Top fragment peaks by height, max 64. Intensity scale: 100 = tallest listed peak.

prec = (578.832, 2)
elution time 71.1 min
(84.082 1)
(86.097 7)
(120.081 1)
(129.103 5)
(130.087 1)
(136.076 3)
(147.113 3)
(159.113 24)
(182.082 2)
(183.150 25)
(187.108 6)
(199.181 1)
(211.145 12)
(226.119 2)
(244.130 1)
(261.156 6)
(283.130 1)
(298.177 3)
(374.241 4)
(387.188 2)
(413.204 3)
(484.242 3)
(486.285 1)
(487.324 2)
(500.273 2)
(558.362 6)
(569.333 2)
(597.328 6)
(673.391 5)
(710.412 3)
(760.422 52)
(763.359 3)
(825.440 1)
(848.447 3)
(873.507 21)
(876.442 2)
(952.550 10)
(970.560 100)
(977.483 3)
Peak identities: 147.113 [y1 +K]; 261.156 [y2 +N]; 374.241 [y3 +L]; 487.324 [y4 +L]; 558.362 [y5 +A]; 673.391 [y6 +D]; 760.422 [y7 +S]; 873.507 [y8 +L]; 970.560 [y9 +P]; 187.108 [b2 +SV]; 129.103 [y1-H2O]; 130.087 [y1-NH3]; 244.130 [y2-NH3]; 952.550 [y9-H2O]; 159.113 [a2]; 183.150 [internal PL-CO]; 211.145 [internal PL]; 298.177 [internal PLS]; 387.188 [internal LSDA]; 413.204 [internal PLSD]; 484.242 [internal PLSDA]; 597.328 [internal PLSDAL]; 84.082 [immonium K-NH3]; 86.097 [immonium L/I]
Top candidate: SVPLSDALLNK
Confidence: 99%
PTMs: none; Elemental formula: C51H89N13O17; Calculated mass: 1155.6499 Da; Protein's organism: Homo sapiens; Neutral mass: 1155.649 Da; Stretches of unproven order: S1-V2

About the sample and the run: The biological source of the sample is Homo sapiens. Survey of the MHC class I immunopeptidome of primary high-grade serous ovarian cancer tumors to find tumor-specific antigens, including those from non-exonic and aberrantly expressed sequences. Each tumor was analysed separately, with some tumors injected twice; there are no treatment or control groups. Conditions of this sample: material: ovarian tumor tissue; clinical group: high-grade serous ovarian carcinoma; extract: MHC class I immunoprecipitated peptides (W6/32). There was no protease digestion in this experiment. Run on Q Exactive HF.